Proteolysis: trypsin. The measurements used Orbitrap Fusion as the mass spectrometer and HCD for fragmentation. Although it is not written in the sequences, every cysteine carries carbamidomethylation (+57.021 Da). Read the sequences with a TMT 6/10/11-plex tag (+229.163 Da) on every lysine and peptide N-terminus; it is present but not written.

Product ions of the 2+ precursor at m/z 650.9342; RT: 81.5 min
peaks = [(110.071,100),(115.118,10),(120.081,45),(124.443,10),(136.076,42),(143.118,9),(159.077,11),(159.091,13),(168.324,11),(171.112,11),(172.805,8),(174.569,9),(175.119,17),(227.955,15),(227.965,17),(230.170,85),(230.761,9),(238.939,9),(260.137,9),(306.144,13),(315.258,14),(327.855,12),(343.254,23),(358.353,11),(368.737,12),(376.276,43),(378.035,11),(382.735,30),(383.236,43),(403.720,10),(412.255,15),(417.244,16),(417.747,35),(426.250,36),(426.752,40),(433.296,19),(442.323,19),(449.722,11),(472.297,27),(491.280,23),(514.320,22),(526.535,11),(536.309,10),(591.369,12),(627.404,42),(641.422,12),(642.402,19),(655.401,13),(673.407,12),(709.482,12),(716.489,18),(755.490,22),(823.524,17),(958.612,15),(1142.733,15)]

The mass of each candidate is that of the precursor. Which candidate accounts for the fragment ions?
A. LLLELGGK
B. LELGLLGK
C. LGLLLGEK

Answer: B

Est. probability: 0.99
Peak assignments:
m/z 230.170: whole tag
m/z 315.258: a1
m/z 343.254: b1
m/z 376.276: y1
m/z 433.296: y2
m/z 472.297: b2
m/z 642.402: b4
m/z 716.489: y5
m/z 755.490: b5
m/z 958.612: y7